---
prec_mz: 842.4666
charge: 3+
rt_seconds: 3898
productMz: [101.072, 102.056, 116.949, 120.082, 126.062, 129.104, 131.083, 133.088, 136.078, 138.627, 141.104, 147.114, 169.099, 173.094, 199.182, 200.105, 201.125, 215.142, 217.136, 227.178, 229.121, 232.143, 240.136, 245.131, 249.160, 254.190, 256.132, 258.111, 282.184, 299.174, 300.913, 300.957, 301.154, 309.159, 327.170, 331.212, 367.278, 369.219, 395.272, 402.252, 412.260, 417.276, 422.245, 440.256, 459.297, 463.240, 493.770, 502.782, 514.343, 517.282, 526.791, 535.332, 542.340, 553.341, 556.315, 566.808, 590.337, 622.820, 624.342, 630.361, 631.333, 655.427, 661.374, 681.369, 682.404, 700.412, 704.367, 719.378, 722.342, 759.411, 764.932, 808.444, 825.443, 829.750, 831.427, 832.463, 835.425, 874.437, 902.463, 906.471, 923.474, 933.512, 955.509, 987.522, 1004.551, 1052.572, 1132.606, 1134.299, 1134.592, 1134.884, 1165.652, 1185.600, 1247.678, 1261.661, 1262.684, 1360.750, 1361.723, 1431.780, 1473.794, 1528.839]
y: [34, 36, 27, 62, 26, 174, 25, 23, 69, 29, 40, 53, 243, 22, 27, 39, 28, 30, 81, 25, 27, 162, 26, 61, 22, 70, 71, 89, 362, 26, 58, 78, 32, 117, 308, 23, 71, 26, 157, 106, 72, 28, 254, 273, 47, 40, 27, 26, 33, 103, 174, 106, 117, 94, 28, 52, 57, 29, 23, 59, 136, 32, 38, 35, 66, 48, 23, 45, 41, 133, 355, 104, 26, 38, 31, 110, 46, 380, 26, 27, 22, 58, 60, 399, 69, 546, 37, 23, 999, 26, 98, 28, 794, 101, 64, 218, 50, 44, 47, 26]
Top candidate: KIGQEYITAQEVLPFFAMQLAK
P(correct): 99%
Chemical formula: C118H185N27O32S | Calculated monoisotopic mass: 2524.3400 Da | Precursor mass error: +15.0 ppm | Bonds covered: 15 of 21 | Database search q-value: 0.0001 | Measured neutral mass: 2524.378 Da | Residues the ladder does not order: K1-E5, Q19-A21
Identified fragments: 1052.57 y9 | 987.52 b9-NH3 | 282.18 b3-NH3 | 129.10 y1-H2O | 526.79 y9++ | 631.33 b11++ | 832.46 b7 | 808.44 y7 | 1261.66 b11 | 1165.65 y10 | 136.08 Imm-Y | 1004.55 b9 | 120.08 Imm-F | 955.51 y8 | 933.51 b8 | 590.34 y5 | 147.11 y1 | 566.81 b10++ | 459.30 y4 | 1473.79 b13 | 719.38 b6 | 722.34 internal PFFAMQ | 141.10 b3-H2O++ | 463.24 internal PFFA | 661.37 y6 | 1132.61 b10 | 102.06 Imm-E | 101.07 Imm-Q | 301.15 internal TAQ | 622.82 b11-NH3++ | 201.13 y2-NH3 | 556.32 b5 | 493.77 b9-H2O++ | 299.17 internal IGQ | 502.78 b9++

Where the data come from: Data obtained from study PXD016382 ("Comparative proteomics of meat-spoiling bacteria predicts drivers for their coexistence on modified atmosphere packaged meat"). Experimental condition: material: bacterial cells; medium: meat simulation medium; time: exponential growth phase. For digestion, trypsin was used. Setup: Q Exactive HF-X, HCD.